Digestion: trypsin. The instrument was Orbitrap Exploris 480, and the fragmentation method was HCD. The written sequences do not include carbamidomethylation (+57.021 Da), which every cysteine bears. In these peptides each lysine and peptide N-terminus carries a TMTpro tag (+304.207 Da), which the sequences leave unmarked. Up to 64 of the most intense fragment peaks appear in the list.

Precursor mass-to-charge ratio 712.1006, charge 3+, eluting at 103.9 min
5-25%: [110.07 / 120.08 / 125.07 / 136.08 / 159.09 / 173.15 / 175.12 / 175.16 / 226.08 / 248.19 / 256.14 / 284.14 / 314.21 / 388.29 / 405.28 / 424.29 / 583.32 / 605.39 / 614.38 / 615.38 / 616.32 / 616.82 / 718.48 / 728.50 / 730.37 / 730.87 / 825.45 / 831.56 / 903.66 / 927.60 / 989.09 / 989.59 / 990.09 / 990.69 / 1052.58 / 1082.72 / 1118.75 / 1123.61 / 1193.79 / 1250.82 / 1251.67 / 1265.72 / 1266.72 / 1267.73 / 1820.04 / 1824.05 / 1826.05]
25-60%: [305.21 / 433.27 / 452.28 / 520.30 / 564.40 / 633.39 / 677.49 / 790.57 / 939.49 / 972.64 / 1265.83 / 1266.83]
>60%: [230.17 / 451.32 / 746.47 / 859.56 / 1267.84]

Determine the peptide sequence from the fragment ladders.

Neutral mass 2133.280 Da (precursor m/z 712.1006, 3+).

b ladder (N-terminus first), start = proton (1.007):
b1 452.28: +451.27 = F with the terminal +304.21
b2 583.32: +131.04 = M
b4 825.45: +242.13 = a gap that could be E + L/I
b5 939.49: +114.04 = N
b6 1052.58: +113.09 = L/I
b7 1123.61: +71.03 = A
b8 1251.67: +128.06 = Q
MH+ minus water minus the last b ion: 864.61 = maybe K(+304.21) + K(+304.21)

Together the steps give FM[242.13 Da]NLAQ[864.61 Da], with each open stretch written as its mass. Read L as L or I.

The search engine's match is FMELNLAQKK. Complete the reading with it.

- EL: calculated 242.127, observed 242.13
- K[TMTpro]K[TMTpro]: calculated 864.604, observed 864.61
The whole peptide comes to 2133.280 Da, against 2133.280 measured.

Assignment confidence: confident
Fragment matches: 451.32 -> y1, 1082.72 -> y4, 452.28 -> b1, 583.32 -> b2, 825.45 -> b4, 939.49 -> b5, 1052.58 -> b6, 1123.61 -> b7, 1251.67 -> b8, 424.29 -> a1, 120.08 -> immonium F, 305.21 -> tag ion